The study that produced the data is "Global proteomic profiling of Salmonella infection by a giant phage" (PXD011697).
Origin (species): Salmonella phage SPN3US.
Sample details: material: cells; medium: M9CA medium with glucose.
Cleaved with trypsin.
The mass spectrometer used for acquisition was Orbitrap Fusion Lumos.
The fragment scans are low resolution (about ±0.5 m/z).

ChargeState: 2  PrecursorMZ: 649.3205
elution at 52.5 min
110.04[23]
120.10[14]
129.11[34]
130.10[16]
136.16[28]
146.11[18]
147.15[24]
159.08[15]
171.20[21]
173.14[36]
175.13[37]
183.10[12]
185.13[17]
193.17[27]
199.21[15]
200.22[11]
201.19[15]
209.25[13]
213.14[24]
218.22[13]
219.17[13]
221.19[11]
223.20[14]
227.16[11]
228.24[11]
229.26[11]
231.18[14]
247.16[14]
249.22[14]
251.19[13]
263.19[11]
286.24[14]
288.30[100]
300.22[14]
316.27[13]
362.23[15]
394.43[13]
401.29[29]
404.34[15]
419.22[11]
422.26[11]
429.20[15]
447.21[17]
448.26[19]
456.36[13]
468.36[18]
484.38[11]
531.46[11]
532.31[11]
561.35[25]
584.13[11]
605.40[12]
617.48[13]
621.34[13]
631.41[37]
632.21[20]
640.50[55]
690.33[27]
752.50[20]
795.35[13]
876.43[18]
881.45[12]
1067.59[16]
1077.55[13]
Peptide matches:
- (+26.02)-M(+15.99)GSEVFHHLAK: 0.85
PTMs: an acetaldehyde adduct on the N-terminus and oxidation on M1; Explained intensity: 30%; Bonds covered: 7 of 10; Measured neutral mass: 1296.626 Da
Fragment matches:
110.04  immonium H
120.10  immonium F
129.11  y1-H2O
146.11  a1
147.15  y1
201.19  y2-NH3
213.14  b2-H2O
218.22  y2
231.18  b2
300.22  b3-H2O
419.22  a4
429.20  b4-H2O
447.21  b4
468.36  y4
605.40  y5
640.50  precursor-H2O(2+)
752.50  y6
1067.59  y9